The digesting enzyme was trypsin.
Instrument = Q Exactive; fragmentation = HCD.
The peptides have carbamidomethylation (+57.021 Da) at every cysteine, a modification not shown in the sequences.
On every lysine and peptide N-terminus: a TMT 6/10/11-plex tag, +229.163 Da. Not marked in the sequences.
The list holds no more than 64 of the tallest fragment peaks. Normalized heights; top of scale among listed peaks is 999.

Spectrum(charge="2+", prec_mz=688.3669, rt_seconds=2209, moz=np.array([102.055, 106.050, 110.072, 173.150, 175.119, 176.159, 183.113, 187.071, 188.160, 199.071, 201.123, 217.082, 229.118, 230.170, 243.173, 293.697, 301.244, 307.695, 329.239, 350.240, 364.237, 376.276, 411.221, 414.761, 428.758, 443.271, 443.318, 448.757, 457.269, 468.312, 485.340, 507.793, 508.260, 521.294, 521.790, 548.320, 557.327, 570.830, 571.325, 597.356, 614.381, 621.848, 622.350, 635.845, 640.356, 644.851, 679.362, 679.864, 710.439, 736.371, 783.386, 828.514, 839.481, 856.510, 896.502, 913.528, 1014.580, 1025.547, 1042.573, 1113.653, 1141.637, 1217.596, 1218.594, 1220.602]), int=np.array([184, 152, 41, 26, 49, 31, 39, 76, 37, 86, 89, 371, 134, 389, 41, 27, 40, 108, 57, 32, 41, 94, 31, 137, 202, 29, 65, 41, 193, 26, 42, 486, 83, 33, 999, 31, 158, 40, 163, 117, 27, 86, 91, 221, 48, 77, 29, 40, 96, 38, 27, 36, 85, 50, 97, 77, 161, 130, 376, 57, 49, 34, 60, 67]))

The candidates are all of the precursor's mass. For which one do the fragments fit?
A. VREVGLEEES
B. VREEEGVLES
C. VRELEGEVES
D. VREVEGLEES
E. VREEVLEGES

VRELEGEVES, listed as C.

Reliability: 99%
Peak labels:
| m/z | ion |
|---|---|
| 106.050 | y1 |
| 329.239 | b1 |
| 485.340 | b2 |
| 614.381 | b3 |
| 856.510 | b5 |
| 428.758 | b5 2+ |
| 913.528 | b6 |
| 457.269 | b6 2+ |
| 1042.573 | b7 |
| 521.790 | b7 2+ |
| 1141.637 | b8 |
| 571.325 | b8 2+ |
| 635.845 | b9 2+ |
| 217.082 | y2-H2O |
| 468.312 | b2-NH3 |
| 597.356 | b3-NH3 |
| 710.439 | b4-NH3 |
| 839.481 | b5-NH3 |
| 896.502 | b6-NH3 |
| 448.757 | b6-NH3 2+ |
| 1025.547 | b7-NH3 |
| 301.244 | a1 |
| 828.514 | a5 |
| 1014.580 | a7 |
| 1113.653 | a8 |
| 679.362 | p-H2O 2+ |
| 187.071 | int(EG) |
| 201.123 | int(EV-CO) |
| 229.118 | int(EV) |
| 102.055 | imm(E) |
| 230.170 | intact tag |
| 679.864 | p-H2O 2+ 13C |